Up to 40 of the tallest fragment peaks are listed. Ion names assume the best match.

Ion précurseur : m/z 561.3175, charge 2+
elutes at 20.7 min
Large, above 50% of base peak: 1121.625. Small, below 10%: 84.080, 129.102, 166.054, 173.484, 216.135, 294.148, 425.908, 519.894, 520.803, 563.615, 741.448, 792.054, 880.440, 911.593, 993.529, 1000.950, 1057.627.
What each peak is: 1121.625 (prec), 84.080 (imm K-NH3), 166.054 (y1), 880.440 (y7), 741.448 (b6), 993.529 (y8), 294.148 (y2)
Sequence: KLKEEISKM(+15.99)
Confidence in the match: probable, 90%
Runners-up: nothing close
Modifications: oxidation on M9; Monoisotopic mass: 1120.6162 Da; Error: +3.8 ppm; Backbone bonds with an ion: 5 of 8; Stretches of unproven order: K3-I6

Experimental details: Sampled organism(s): Homo sapiens. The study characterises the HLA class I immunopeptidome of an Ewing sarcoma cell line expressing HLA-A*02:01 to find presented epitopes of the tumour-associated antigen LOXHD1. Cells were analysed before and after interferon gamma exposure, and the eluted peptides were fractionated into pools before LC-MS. The peptides under study were measured in the absence of a protease digestion step. Note that the instrument was Orbitrap Fusion.